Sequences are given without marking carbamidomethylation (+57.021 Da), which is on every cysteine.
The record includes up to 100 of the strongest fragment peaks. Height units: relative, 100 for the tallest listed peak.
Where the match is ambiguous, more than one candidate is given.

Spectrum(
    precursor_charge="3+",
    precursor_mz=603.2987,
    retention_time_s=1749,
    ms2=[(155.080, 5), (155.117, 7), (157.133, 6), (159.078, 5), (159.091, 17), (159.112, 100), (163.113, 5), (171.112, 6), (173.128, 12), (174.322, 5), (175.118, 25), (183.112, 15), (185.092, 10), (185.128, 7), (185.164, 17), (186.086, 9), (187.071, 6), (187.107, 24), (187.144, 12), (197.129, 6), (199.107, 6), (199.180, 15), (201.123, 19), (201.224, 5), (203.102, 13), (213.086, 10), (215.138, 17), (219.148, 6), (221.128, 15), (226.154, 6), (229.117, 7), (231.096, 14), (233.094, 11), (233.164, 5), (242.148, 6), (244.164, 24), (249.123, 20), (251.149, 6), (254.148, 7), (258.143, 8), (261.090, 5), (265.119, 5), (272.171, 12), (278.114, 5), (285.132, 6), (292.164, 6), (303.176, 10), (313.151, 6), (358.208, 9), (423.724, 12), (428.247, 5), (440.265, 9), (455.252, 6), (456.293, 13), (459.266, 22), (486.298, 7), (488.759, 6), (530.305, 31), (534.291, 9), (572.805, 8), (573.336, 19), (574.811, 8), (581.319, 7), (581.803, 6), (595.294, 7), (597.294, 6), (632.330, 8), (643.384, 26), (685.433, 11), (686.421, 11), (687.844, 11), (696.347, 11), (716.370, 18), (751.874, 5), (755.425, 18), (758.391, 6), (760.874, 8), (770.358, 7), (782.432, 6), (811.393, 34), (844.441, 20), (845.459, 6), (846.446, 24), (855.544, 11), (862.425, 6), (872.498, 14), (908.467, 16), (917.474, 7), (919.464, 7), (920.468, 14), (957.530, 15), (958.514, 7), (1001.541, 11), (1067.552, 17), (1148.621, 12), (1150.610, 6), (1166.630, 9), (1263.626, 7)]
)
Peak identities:
m/z 244.164: y2 +PK
m/z 358.208: y3 +N
m/z 486.298: y4 +K
m/z 573.336: y5 +S
m/z 686.421: y6 +L
m/z 872.498: y7 +W
m/z 1001.541: y8 +E
m/z 1148.621: y9 +F
m/z 574.811: y9++
m/z 1263.626: y10 +D
m/z 632.330: y10++
m/z 696.347: y11++ +Q
m/z 760.874: y12++ +E
m/z 811.393: y13++ +T
m/z 187.107: b2 +SV
m/z 226.154: y2-H2O
m/z 428.247: y7-NH3++
m/z 687.844: y11-NH3++
m/z 751.874: y12-H2O++
m/z 159.112: a2
m/z 597.294: p-H2O+++
m/z 159.091: imm. W
Top candidate: SVTEQDFEWLSKNPK - secure
Formula: C81H122N20O27
Theoretical neutral mass: 1806.8788 Da
Explained intensity: 31%
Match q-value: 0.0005

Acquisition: Biological source: Nicotiana benthamiana. Experimental condition: material: leaf. Peptides were generated by digestion with trypsin. Note that the data were acquired on Q Exactive with HCD fragmentation.